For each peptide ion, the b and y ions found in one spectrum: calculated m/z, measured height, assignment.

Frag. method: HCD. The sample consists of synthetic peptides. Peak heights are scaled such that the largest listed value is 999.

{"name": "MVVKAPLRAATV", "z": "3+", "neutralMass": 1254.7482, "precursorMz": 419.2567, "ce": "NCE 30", "mzs": [1037.629, 926.578, 798.483, 727.446, 630.393, 569.842, 562.861, 529.317, 519.318, 517.309, 513.327, 483.799, 463.793, 448.281, 364.227, 330.185, 231.116, 219.134, 118.086], "intensities": [40, 180, 669, 809, 100, 539, 90, 160, 519, 110, 100, 90, 290, 100, 150, 190, 999, 220, 769], "assignment": ["b10", "y9", "y8", "y7", "y6", "b11 2+", "y11 2+", "b5", "b10 2+", "y5", "y10 2+", "b9 2+", "y9 2+", "b8 2+", "y7 2+", "b3", "b2", "y2", "y1"]}

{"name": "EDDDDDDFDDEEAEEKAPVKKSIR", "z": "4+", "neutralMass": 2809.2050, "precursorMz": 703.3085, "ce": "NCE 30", "mzs": [1168.548, 1111.035, 1053.521, 922.473, 894.395, 864.960, 856.052, 817.710, 779.368, 741.026, 705.185, 702.683, 678.404, 664.341, 631.425, 615.318, 590.158, 576.976, 475.131, 360.104, 245.077], "intensities": [42, 94, 177, 489, 73, 343, 187, 239, 489, 656, 73, 999, 52, 52, 21, 520, 62, 156, 62, 135, 270], "assignment": ["y20 2+", "y19 2+", "y18 2+", "y16 2+", "y23 3+", "y15 2+", "y22 3+", "y21 3+", "y20 3+", "y19 3+", "b6", "y18 3+", "y12 2+", "y17 3+", "y5", "y16 3+", "b5", "y15 3+", "b4", "b3", "b2"]}

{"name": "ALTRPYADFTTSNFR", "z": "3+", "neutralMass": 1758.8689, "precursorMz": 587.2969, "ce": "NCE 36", "mzs": [1318.606, 1136.573, 1058.490, 1035.526, 987.453, 888.457, 872.426, 844.923, 788.381, 773.430, 737.857, 725.358, 702.393, 624.310, 523.262, 518.267, 444.732, 442.277, 436.230, 387.219, 322.187, 286.176, 270.169, 185.128, 175.119], "intensities": [30, 10, 20, 100, 50, 999, 110, 20, 200, 90, 20, 460, 70, 709, 480, 30, 10, 120, 130, 10, 70, 10, 10, 100, 110], "assignment": ["y11", "b10", "y9", "b9", "y8", "b8", "y7", "y14 2+", "y13 2+", "b7", "y12 2+", "y6", "b6", "y5", "y4", "b9 2+", "b8 2+", "b4", "y3", "b7 2+", "y2", "b3", "b5 2+", "b2", "y1"]}

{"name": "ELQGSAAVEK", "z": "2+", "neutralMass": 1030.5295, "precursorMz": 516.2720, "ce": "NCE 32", "mzs": [789.410, 661.352, 604.330, 517.298, 515.246, 446.261, 395.209, 375.224, 371.193, 302.669, 276.155, 243.134, 147.113], "intensities": [809, 999, 180, 180, 40, 350, 110, 300, 60, 30, 270, 779, 280], "assignment": ["y8", "y7", "y6", "y5", "b5", "y4", "y8 2+", "y3", "b3", "y6 2+", "y2", "b2", "y1"]}

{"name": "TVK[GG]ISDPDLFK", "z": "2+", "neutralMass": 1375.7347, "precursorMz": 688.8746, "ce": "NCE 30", "mzs": [1230.636, 1176.626, 1083.568, 970.484, 934.488, 821.404, 758.404, 734.372, 638.351, 619.345, 588.817, 556.345, 522.292, 443.261, 407.265, 294.181, 201.123, 147.113], "intensities": [20, 410, 20, 30, 849, 909, 70, 130, 90, 999, 979, 120, 30, 539, 120, 180, 170, 140], "assignment": ["b10", "y9", "b9", "b8", "y8", "y7", "b6", "y6", "y10 2+", "y5", "y9 2+", "b4", "y4", "b3", "y3", "y2", "b2", "y1"]}

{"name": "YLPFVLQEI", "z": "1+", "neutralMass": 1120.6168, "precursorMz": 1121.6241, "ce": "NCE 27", "mzs": [990.529, 958.561, 861.487, 845.477, 733.428, 620.344, 601.356, 521.276, 502.287, 389.203, 374.207, 277.155, 261.145, 132.102], "intensities": [250, 40, 180, 999, 380, 749, 80, 200, 140, 120, 80, 100, 30, 40], "assignment": ["b8", "y8", "b7", "y7", "b6", "b5", "y5", "b4", "y4", "y3", "b3", "b2", "y2", "y1"]}

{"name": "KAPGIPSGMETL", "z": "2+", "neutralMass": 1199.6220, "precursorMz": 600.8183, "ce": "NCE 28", "mzs": [1069.535, 1001.497, 968.487, 839.444, 734.339, 708.404, 651.382, 637.286, 564.350, 535.271, 484.747, 467.298, 420.226, 362.192, 233.150, 200.139, 132.102], "intensities": [200, 260, 669, 270, 999, 110, 20, 20, 20, 240, 120, 769, 30, 40, 939, 220, 330], "assignment": ["b11", "y10", "b10", "b9", "y7", "b8", "b7", "y6", "b6", "b11 2+", "b10 2+", "b5", "b9 2+", "y3", "y2", "b2", "y1"]}

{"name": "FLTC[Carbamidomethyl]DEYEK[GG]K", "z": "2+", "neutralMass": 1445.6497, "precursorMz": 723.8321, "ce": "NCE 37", "mzs": [1186.505, 1085.457, 925.426, 810.399, 681.357, 593.756, 543.232, 518.293, 389.251, 362.207, 261.160, 147.113], "intensities": [250, 180, 320, 210, 340, 10, 20, 290, 999, 60, 470, 110], "assignment": ["y8", "y7", "y6", "y5", "y4", "y8 2+", "y7 2+", "y3", "y2", "b3", "b2", "y1"]}

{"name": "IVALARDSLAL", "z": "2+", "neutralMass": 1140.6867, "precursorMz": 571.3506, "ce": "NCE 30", "mzs": [1028.610, 1010.599, 939.562, 929.541, 858.504, 826.478, 745.420, 674.383, 624.419, 470.285, 413.743, 397.281, 284.197, 213.160, 203.139, 132.102], "intensities": [100, 140, 230, 999, 180, 130, 190, 40, 10, 10, 60, 10, 160, 420, 180, 190], "assignment": ["y10", "b10", "b9", "y9", "y8", "b8", "y7", "y6", "b6", "b9 2+", "b8 2+", "b4", "b3", "b2", "y2", "y1"]}

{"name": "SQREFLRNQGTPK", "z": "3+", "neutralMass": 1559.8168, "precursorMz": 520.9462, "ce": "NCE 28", "mzs": [707.863, 659.337, 648.310, 644.336, 608.813, 595.320, 580.302, 530.799, 516.273, 501.242, 459.251, 244.166, 216.098, 147.113], "intensities": [30, 999, 10, 20, 130, 30, 40, 40, 40, 30, 30, 330, 10, 40], "assignment": ["b12 2+", "b11 2+", "b5", "y6", "b10 2+", "y10 2+", "b9 2+", "y9 2+", "b8 2+", "b4", "b7 2+", "y2", "b2", "y1"]}

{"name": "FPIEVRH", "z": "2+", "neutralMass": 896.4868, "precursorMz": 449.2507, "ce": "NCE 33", "mzs": [750.426, 742.425, 653.373, 540.289, 411.246, 375.716, 358.213, 327.190, 312.178, 245.128, 156.077], "intensities": [380, 30, 979, 999, 330, 899, 20, 30, 50, 150, 150], "assignment": ["y6", "b6", "y5", "y4", "y3", "y6 2+", "b3", "y5 2+", "y2", "b2", "y1"]}